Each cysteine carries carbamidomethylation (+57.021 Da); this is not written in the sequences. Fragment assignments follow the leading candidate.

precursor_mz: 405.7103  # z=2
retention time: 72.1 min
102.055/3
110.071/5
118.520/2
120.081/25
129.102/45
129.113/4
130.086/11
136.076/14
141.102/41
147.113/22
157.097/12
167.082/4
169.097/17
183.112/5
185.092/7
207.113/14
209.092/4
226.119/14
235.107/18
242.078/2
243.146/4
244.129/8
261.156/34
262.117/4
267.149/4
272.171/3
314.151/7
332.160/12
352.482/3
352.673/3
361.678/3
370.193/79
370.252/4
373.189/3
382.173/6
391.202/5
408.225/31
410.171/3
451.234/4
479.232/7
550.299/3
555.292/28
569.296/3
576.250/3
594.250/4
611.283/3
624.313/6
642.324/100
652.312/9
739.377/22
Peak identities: 120.081 -> Imm-F; 129.102 -> y1-H2O+; 130.086 -> y1-NH3+; 141.102 -> a2+; 147.113 -> y1+; 157.097 -> int PS-CO; 167.082 -> int PS-H2O; 169.097 -> b2+; 185.092 -> int PS; 207.113 -> int SF-CO; 235.107 -> int SF; 243.146 -> y2-H2O+; 244.129 -> y2-NH3+; 261.156 -> y2+; 262.117 -> int FN; 314.151 -> int PSF-H2O; 332.160 -> int PSF; 361.678 -> y6-NH3++; 370.193 -> y6++; 382.173 -> int SFF; 391.202 -> y3-NH3+; 408.225 -> y3+; 479.232 -> int PSFF; 555.292 -> y4+; 624.313 -> y5-H2O+; 642.324 -> y5+; 739.377 -> y6+
Candidate peptides: {"APSFFNK": "near certain"}
Modifications: none
Elemental formula: C39H55N9O10
Mass error: -1.4 ppm
Explained intensity: 84%
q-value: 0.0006
Protein's organism: Saccharomyces cerevisiae
Measured neutral mass: 809.406 Da

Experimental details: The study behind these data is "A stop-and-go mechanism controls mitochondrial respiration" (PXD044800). This one is from Saccharomyces cerevisiae. enzyme=trypsin. Instrument | Orbitrap Exploris 480.